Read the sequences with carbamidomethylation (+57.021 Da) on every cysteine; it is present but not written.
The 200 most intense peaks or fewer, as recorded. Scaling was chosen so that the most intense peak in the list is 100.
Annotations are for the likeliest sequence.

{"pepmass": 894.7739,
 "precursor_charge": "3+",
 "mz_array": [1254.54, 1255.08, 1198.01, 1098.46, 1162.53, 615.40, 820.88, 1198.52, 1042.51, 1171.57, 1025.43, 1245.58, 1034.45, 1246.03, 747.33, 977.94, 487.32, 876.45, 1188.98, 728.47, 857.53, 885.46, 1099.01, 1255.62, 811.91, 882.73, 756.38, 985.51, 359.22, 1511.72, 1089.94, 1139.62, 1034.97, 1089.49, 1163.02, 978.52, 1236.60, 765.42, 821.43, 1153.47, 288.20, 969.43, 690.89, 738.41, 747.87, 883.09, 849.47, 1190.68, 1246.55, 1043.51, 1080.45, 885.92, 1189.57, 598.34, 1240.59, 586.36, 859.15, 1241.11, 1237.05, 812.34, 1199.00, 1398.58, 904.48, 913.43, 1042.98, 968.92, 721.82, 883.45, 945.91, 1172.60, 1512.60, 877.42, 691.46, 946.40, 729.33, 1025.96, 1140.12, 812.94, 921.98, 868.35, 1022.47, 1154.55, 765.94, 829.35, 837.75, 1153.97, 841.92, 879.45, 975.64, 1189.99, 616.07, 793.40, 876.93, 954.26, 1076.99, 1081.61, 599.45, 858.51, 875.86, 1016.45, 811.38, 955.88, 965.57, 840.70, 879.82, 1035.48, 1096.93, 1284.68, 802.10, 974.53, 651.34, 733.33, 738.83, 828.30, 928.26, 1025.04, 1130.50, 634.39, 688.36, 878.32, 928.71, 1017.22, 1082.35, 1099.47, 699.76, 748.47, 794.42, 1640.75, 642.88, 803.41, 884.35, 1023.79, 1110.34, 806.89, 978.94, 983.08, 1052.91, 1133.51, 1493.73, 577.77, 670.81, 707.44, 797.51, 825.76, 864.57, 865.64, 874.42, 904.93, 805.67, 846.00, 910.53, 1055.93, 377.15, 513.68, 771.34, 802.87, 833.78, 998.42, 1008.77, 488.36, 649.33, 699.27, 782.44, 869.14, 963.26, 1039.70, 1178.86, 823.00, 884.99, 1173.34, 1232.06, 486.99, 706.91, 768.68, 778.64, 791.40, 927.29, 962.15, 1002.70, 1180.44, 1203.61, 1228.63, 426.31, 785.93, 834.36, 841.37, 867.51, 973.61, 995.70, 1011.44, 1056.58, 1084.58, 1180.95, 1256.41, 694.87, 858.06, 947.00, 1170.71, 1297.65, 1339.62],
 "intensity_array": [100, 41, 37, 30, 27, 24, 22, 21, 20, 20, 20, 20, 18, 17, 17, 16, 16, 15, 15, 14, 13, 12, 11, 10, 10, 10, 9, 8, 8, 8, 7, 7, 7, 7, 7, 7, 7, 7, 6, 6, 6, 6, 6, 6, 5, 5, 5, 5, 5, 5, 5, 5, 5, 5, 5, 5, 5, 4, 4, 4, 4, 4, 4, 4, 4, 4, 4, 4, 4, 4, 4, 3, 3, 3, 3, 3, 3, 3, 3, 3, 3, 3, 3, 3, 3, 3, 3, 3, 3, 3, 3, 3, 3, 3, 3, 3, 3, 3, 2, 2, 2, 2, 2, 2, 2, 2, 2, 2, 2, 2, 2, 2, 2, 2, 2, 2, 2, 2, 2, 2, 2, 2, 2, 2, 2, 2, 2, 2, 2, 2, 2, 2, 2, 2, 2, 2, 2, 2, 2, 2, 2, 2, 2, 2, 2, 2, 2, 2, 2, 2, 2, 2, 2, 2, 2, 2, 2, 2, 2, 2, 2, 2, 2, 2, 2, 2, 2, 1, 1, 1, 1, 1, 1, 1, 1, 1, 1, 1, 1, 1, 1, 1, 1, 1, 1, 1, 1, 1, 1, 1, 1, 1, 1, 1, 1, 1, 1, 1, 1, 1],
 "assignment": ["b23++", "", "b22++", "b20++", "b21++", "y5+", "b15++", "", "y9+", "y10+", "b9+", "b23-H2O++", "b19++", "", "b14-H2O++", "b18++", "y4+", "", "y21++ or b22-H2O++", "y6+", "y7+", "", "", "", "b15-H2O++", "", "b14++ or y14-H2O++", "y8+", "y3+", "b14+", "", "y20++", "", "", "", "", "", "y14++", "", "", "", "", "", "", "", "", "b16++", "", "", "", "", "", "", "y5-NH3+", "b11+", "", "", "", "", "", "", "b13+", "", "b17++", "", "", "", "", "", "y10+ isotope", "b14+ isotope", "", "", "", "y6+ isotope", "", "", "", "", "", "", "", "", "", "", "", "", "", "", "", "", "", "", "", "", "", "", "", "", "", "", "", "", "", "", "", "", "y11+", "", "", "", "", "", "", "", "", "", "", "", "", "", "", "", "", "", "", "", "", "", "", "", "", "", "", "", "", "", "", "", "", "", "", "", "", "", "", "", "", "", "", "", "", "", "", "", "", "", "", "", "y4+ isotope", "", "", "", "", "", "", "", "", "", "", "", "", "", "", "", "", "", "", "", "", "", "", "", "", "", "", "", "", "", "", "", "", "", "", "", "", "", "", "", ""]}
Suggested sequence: GTFVSFDRDQSGTIEGQELQQAIR
Reliability: 99%
Next best: none found
Mods: none
Elemental formula: C114H180N34O41
Calculated monoisotopic mass: 2681.3045 Da
Cleavages seen: 15 of 23
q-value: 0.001

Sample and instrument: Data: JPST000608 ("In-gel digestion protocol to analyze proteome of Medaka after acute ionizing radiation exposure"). Adult wild-type Medaka were either sham-exposed or acutely exposed to 0.5 Gy of caesium-137 gamma radiation, then dissected 24 h later into carcasses, organs and intestines. Tissue proteomes were compared by SDS-PAGE lane fractionation, in-gel tryptic digestion and LC-MS/MS to find radiation-responsive proteins. Enzymatic digestion was performed using trypsin. Fragment m/z values are accurate only to about 0.5.